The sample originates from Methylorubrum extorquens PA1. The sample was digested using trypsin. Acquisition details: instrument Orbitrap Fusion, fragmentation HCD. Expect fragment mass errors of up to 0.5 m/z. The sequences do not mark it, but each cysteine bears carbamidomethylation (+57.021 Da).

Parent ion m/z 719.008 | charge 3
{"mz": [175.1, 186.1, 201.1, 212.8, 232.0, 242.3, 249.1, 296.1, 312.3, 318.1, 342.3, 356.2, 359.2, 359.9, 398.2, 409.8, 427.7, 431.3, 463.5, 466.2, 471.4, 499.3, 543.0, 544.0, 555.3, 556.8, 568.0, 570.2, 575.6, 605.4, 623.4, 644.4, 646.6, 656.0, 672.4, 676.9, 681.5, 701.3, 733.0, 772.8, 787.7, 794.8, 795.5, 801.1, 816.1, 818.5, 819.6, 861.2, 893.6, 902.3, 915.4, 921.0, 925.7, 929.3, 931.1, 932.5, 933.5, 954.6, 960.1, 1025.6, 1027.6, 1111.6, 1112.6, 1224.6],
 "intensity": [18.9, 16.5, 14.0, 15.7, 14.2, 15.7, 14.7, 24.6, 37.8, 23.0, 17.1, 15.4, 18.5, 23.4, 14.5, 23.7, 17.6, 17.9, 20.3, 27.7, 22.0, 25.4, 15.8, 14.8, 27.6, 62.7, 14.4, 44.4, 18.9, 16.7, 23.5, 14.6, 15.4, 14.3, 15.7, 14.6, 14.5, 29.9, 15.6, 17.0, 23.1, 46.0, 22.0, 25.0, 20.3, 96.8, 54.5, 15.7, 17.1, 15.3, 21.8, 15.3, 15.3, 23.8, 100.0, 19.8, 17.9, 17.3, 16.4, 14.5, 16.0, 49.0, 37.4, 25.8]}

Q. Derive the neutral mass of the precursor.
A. M = (m/z − 1.00728) × 3 = 2154.002 Da.

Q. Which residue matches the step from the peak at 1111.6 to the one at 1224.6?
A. The step is 113.0; leucine or isoleucine (L/I) has residue mass 113.1 and matches it.

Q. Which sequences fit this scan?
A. ASHPCQIMADLLTFEEHR, 0.99

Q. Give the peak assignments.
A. 175.1: y1, 296.1: b3, 312.3: y2, 409.8: y6 2+, 463.5: b8 2+, 570.2: y4, 681.5: y11 2+ or b6, 818.5: y6, 819.6: y6 M+1, 1027.6: y8-NH3, 1111.6: b10, 1112.6: b10 M+1, 1224.6: b11

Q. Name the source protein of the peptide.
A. Ornithine carbamoyltransferase (argF, A0AAX3WCY3), residues 140 to 157 (not unique: other genes encoding it, 1).